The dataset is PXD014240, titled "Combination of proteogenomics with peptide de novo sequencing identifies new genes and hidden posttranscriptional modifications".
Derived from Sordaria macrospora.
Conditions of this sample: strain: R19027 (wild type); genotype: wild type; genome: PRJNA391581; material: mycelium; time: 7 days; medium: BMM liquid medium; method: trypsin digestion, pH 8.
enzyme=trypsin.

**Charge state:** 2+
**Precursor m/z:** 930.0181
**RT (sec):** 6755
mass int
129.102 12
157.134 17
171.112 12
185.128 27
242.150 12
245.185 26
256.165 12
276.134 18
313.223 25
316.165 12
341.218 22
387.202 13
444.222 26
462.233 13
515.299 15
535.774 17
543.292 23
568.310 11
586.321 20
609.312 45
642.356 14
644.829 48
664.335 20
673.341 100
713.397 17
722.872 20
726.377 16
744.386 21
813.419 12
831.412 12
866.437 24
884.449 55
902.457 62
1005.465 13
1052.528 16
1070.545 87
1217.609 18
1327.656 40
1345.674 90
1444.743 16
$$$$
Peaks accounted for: {"y2": 245.185, "b2": 185.128, "b3": 242.150, "b4": 341.218, "b7": 586.321, "b9": 744.386, "b10": 831.412, "b11": 902.457, "b13": 1070.545, "b14": 1217.609, "b16": 1345.674, "b17": 1444.743, "b7-H2O": 568.310, "b9-H2O": 726.377, "b11-H2O": 884.449, "b13-H2O": 1052.528, "b16-H2O": 1327.656, "a2": 157.134, "a4": 313.223, "internal VA": 171.112, "internal GVV": 256.165, "internal FAG": 276.134, "internal PAF": 316.165, "internal APAF": 387.202, "internal PAFAG": 444.222, "internal PAFAGV": 543.292}
Likeliest peptide: LAGVSGTSASAPAFAGVVALL
How sure: near certain
Molecular formula: C84H139N21O26 | Calculated mass: 1858.0200 Da | Peptide ends: one end was not made by the enzyme